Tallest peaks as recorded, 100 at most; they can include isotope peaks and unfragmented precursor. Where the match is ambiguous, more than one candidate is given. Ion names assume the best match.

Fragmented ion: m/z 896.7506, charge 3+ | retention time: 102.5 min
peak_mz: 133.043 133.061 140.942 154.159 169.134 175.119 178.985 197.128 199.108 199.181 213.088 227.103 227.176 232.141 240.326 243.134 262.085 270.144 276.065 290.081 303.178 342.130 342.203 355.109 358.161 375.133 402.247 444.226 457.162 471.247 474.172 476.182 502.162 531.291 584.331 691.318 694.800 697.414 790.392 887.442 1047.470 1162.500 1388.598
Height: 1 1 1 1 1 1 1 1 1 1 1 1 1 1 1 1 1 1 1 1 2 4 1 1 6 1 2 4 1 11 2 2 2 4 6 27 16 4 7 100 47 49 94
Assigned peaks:
| m/z | ion |
|---|---|
| 175.119 | y1 +R |
| 232.141 | y2 +G |
| 303.178 | y3 +A |
| 402.247 | y4 +V |
| 531.291 | y5 +E |
| 691.318 | y6 +C[Carbamidomethyl] |
| 790.392 | y7 +V |
| 887.442 | y8 +P |
| 444.226 | y8(2+) |
| 1047.470 | y9 +C[Carbamidomethyl] |
| 1162.500 | y10 +D |
| 1388.598 | y12 +PE |
| 694.800 | y12(2+) |
| 227.176 | b2 +IL |
| 342.203 | b3 +D |
| 471.247 | b4 +E |
| 584.331 | b5 +L |
| 697.414 | b6 +L |
| 199.181 | a2 |
| 169.134 | int(PV-28) |
| 197.128 | int(PV) |
| 199.108 | int(PE-28) |
| 213.088 | int(DP) |
| 227.103 | int(PE) |
| 243.134 | int(EL) |
| 262.085 | int(TC[Carbamidomethyl]) |
| 276.065 | int(DC[Carbamidomethyl]) |
| 290.081 | int(C[Carbamidomethyl]E) |
| 342.130 | int(DPE) |
| 358.161 | int(LDE) |
| 375.133 | int(C[Carbamidomethyl]VD) |
| 476.182 | int(TC[Carbamidomethyl]VD) |
| 502.162 | int(PEDC[Carbamidomethyl]) |
| 133.043 | imm. C(cam) |
Proposed peptide: ILDELLQTC[Carbamidomethyl]VDPEDC[Carbamidomethyl]PVC[Carbamidomethyl]EVAGR [99%]
Formula: C111H182N30O41S3; Error: +2.2 ppm; Bonds covered: 16 of 22; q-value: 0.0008; Species: Homo sapiens; Observed mass: 2687.230 Da; Order not fixed by the main ion series: Q7-D11, P12-E13

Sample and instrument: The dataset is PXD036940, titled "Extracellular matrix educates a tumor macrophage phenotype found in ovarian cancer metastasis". The sample analysed here came from Homo sapiens. Conditions of this sample: clinical group: ovarian cancer metastasis; extract: ECM enrichment, urea solubilization, trypsin digest. The proteins were cleaved with trypsin. Spectrometer: Q Exactive.